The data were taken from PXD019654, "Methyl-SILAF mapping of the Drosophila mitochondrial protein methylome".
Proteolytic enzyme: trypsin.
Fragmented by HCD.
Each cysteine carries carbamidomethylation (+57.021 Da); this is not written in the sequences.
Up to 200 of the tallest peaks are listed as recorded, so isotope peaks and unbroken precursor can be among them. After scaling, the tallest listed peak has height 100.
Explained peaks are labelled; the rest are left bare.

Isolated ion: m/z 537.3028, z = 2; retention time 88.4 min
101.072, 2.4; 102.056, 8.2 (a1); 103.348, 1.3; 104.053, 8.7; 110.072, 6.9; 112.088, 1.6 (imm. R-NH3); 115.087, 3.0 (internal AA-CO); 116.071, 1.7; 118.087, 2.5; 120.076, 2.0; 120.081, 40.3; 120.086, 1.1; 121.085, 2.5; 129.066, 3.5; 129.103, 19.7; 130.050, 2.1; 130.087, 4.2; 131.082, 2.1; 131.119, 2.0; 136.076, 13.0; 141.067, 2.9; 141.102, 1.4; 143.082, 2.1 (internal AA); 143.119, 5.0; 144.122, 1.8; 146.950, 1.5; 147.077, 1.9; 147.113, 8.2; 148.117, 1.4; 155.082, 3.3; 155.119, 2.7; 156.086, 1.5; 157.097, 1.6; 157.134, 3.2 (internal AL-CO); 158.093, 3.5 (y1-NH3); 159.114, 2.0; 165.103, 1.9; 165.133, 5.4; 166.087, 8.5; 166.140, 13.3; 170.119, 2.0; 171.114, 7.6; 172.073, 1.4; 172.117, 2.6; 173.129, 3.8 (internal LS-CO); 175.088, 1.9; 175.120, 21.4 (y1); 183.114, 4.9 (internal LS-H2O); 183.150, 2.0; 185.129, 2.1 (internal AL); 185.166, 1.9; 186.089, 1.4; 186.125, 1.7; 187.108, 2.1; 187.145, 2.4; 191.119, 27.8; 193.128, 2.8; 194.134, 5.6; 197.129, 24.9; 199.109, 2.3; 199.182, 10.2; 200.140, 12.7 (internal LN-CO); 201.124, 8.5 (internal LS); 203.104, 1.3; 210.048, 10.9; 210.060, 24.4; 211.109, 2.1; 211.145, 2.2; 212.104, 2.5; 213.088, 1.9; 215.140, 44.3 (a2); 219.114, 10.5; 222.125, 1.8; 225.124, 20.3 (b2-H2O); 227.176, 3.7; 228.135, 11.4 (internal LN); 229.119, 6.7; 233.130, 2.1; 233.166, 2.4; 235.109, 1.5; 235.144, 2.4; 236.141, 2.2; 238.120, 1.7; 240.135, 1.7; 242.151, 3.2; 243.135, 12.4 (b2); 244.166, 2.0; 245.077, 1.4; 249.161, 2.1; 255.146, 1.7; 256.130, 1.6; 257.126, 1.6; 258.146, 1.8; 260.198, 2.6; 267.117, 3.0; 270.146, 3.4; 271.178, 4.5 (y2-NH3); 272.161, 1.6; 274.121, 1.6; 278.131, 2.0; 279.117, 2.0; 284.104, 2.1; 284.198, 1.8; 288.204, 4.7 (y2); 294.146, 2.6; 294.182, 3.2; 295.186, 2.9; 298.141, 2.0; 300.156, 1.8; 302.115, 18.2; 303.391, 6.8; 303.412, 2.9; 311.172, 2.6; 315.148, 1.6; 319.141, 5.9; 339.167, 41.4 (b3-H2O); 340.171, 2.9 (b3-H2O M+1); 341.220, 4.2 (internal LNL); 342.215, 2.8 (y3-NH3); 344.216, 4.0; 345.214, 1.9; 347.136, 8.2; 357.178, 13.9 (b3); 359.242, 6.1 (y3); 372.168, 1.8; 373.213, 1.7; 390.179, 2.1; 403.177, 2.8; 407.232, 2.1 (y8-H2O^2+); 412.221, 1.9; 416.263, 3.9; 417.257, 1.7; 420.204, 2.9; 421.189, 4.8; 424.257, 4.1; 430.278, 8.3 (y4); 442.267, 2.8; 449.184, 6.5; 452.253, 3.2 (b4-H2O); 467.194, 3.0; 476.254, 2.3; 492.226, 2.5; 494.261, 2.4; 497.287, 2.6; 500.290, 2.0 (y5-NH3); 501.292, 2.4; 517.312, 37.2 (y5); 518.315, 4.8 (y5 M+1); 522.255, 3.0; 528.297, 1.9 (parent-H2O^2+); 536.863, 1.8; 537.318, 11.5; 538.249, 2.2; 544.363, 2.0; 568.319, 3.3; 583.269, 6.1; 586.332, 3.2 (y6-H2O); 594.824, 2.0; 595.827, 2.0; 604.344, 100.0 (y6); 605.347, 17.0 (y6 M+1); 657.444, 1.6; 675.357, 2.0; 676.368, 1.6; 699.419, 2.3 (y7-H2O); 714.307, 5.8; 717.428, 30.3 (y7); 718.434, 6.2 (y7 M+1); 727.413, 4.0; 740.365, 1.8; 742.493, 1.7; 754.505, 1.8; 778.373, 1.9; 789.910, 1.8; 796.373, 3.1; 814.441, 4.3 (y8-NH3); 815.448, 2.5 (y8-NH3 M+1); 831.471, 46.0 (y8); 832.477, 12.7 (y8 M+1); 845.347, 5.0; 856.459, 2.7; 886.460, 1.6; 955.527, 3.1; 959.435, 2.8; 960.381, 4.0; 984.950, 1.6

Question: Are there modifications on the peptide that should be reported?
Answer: No reportable modification.

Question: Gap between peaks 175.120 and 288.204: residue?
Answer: It works out to 113.084, which fits leucine or isoleucine (L/I) (residue mass 113.084).

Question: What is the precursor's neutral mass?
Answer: (m/z − 1.00728) × 2 = 1072.591 Da.

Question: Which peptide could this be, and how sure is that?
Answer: ELNLSSAALR, 99%

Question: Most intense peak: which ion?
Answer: That's y6 at m/z 604.344, in other words the last 6 residues (SSAALR), charge 1+.

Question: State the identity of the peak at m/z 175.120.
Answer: The peak at m/z 175.120 comes from y1, that is, the last residue (R), charge 1+.